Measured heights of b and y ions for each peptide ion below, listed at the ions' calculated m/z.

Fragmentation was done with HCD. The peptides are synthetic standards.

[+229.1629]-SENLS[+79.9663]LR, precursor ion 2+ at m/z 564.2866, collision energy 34
175.12 / 100 y1
288.20 / 59 y2
317.20 / 13 b1
446.24 / 25 b2
560.29 / 33 b3
673.37 / 16 b4

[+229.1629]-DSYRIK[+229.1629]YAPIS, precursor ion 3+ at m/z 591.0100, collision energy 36
106.05 / 17 y1
219.13 / 14 y2
316.19 / 97 y3
345.20 / 79 b1
376.20 / 41 b4²⁺
387.22 / 14 y4
432.23 / 24 b2
588.87 / 14 y8²⁺
595.29 / 21 b3
611.37 / 14 b6²⁺
670.40 / 38 y9²⁺
692.90 / 24 b7²⁺
713.92 / 100 y10²⁺
728.42 / 59 b8²⁺
776.95 / 21 b9²⁺
833.49 / 7 b10²⁺
907.55 / 3 y6
1020.63 / 7 y7

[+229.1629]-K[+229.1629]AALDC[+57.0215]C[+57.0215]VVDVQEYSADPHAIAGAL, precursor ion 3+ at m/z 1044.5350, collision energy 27
132.10 / 1 y1
203.14 / 1 y2
331.20 / 1 y4
365.25 / 2 b3²⁺
421.80 / 3 b4²⁺
444.28 / 1 y5
479.31 / 28 b5²⁺
515.32 / 2 y6
559.33 / 4 b6²⁺
587.43 / 2 b1
639.34 / 26 b7²⁺
652.38 / 3 y7
658.47 / 1 b2
688.88 / 52 b8²⁺
721.85 / 2 y14²⁺
729.50 / 2 b3
738.41 / 55 b9²⁺
749.43 / 87 y8
795.92 / 100 b10²⁺
842.59 / 1 b4
845.46 / 52 b11²⁺
864.46 / 9 y9
909.49 / 37 b12²⁺
957.61 / 7 b5
974.01 / 43 b13²⁺
1022.53 / 13 y11
1055.54 / 16 b14²⁺
1099.06 / 8 b15²⁺
1134.57 / 5 b16²⁺
1185.59 / 11 y12
1192.09 / 75 b17²⁺
1277.67 / 2 b7
1309.14 / 1 b19²⁺
1314.63 / 8 y13
1344.66 / 1 b20²⁺
1376.74 / 3 b8
1442.69 / 7 y14
1475.81 / 4 b9
1541.76 / 3 y15
1590.84 / 2 b10
1689.91 / 1 b11
1755.85 / 1 y17

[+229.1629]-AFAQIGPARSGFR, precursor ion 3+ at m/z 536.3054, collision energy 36
175.12 / 62 y1
301.21 / 47 b1
311.67 / 2 y5²⁺
322.19 / 3 y2
379.21 / 13 y3
395.72 / 6 y7²⁺
424.23 / 13 y8²⁺
448.28 / 92 b2
466.24 / 28 y4
480.77 / 6 y9²⁺
519.31 / 100 b3
544.80 / 4 y10²⁺

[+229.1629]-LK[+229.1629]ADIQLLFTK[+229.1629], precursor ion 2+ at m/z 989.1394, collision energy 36
343.25 / 17 b1
376.28 / 47 y1
477.32 / 50 y2
500.33 / 2 b5²⁺
564.36 / 25 b6²⁺
620.91 / 36 b7²⁺
624.39 / 54 y3
677.45 / 26 b8²⁺
700.51 / 32 b2
737.48 / 31 y4
750.98 / 8 b9²⁺
771.55 / 14 b3
801.51 / 5 b10²⁺
818.02 / 19 y10²⁺
850.56 / 17 y5
886.58 / 100 b4
978.62 / 16 y6
999.66 / 22 b5
1091.70 / 47 y7
1127.72 / 40 b6
1206.73 / 15 y8
1240.80 / 44 b7
1277.77 / 20 y9
1353.89 / 40 b8
1500.96 / 24 b9
1602.00 / 9 b10
1635.02 / 8 y10

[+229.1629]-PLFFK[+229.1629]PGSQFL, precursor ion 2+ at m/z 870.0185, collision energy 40
132.10 / 4 y1
279.17 / 6 y2
327.22 / 10 b1
440.31 / 100 b2
546.35 / 49 b5²⁺
587.38 / 95 b3
623.39 / 10 b7²⁺
648.34 / 35 y6
666.91 / 18 b8²⁺
730.94 / 13 b9²⁺
734.44 / 58 b4
1005.59 / 20 y7
1091.70 / 7 b5
1152.66 / 7 y8
1299.73 / 5 y9

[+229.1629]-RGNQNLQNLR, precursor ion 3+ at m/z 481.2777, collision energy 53
175.12 / 100 y1
193.64 / 12 b1²⁺
222.15 / 2 b2²⁺
279.17 / 12 b3²⁺
288.20 / 14 y2
343.20 / 21 b4²⁺
386.27 / 5 b1
400.22 / 67 b5²⁺
402.25 / 18 y3
443.29 / 12 b2
456.76 / 9 b6²⁺
500.27 / 1 y8²⁺
520.79 / 2 b7²⁺
530.30 / 17 y4
557.34 / 27 b3
643.39 / 6 y5
685.39 / 6 b4
757.43 / 5 y6
799.44 / 11 b5

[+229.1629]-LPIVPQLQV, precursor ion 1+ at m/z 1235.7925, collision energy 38
246.14 / 3 y2
343.25 / 100 b1
359.23 / 4 y3
440.31 / 30 b2
553.39 / 75 b3
584.34 / 11 y5
652.46 / 32 b4
877.57 / 3 b6

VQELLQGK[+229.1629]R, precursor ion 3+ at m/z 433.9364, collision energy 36
175.12 / 78 y1
228.13 / 9 b2
295.20 / 6 y3²⁺
357.18 / 2 b3
359.23 / 15 y4²⁺
415.77 / 25 y5²⁺
472.32 / 44 y6²⁺
536.84 / 100 y7²⁺
583.34 / 4 b5
589.40 / 3 y3
600.87 / 51 y8²⁺
711.40 / 7 b6
717.46 / 4 y4
830.54 / 4 y5

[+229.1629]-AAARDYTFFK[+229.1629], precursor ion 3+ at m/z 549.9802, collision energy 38
262.18 / 4 y2²⁺
300.19 / 24 b4²⁺
301.21 / 16 b1
335.71 / 1 y3²⁺
357.71 / 84 b5²⁺
372.24 / 21 b2
376.28 / 84 y1
439.24 / 7 b6²⁺
443.28 / 24 b3
467.77 / 9 y5²⁺
489.76 / 9 b7²⁺
523.34 / 100 y2
563.30 / 13 b8²⁺
599.38 / 3 b4
636.83 / 10 b9²⁺
638.85 / 4 y8²⁺
670.41 / 57 y3
674.37 / 12 y9²⁺
714.41 / 6 b5
771.46 / 22 y4
934.52 / 13 y5
978.52 / 1 b7
1049.55 / 7 y6
1125.59 / 3 b8